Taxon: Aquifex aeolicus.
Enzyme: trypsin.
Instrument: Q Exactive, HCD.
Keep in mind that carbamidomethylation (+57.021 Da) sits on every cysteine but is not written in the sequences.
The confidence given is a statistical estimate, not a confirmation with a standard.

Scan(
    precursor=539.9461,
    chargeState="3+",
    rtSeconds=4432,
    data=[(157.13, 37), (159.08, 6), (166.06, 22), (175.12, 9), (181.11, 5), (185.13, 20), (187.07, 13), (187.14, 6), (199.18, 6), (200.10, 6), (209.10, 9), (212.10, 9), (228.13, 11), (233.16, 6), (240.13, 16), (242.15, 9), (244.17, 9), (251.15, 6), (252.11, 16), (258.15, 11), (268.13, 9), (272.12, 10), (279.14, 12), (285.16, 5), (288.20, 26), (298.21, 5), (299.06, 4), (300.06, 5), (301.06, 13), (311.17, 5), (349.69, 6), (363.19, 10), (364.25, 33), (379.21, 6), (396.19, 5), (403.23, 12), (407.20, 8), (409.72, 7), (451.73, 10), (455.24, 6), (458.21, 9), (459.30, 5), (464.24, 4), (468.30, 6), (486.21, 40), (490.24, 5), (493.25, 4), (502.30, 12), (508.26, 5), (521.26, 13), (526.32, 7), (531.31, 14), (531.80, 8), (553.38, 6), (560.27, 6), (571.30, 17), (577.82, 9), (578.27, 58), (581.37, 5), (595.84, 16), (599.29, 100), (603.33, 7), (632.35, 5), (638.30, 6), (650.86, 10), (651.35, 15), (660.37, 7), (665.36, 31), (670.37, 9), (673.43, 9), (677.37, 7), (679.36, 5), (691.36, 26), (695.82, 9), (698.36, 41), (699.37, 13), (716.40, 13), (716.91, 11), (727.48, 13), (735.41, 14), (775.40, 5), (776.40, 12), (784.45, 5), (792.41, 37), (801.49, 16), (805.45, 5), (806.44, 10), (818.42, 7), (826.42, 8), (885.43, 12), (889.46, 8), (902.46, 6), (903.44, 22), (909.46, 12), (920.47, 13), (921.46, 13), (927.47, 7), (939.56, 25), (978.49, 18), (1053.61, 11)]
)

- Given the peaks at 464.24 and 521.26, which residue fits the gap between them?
  It works out to 57.02, which fits glycine (G) (residue mass 57.02).

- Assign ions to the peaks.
  363.19 is y3 | 464.24 is y4 | 521.26 is y5 | 578.27 is y6 | 691.36 is y7 | 792.41 is y8 | 920.47 is y9 | 209.10 is b2 | 486.21 is b5 | 599.29 is b6 | 698.36 is b7 | 349.69 is b7(2+) | 826.42 is b8 | 927.47 is b9 | 258.15 is y2-H2O | 560.27 is y6-H2O | 902.46 is y9-H2O | 903.44 is y9-NH3 | 451.73 is y9-H2O(2+) | 909.46 is b9-H2O | 455.24 is b9-H2O(2+) | 181.11 is a2 | 458.21 is a5 | 571.30 is a6 | 670.37 is a7 | 228.13 is internal-LGG | 921.46 is y9+i

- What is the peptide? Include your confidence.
    HAGGYLVQTLGGTSEK, probability 0.99
Likely interfering peptide: ALLQHNPDLRPTLK (3+), giving 185.13 is b2 | 298.21 is b3 | 677.37 is b6 | 727.48 is y6 | 889.46 is b8 | 939.56 is y8 | 1053.61 is y9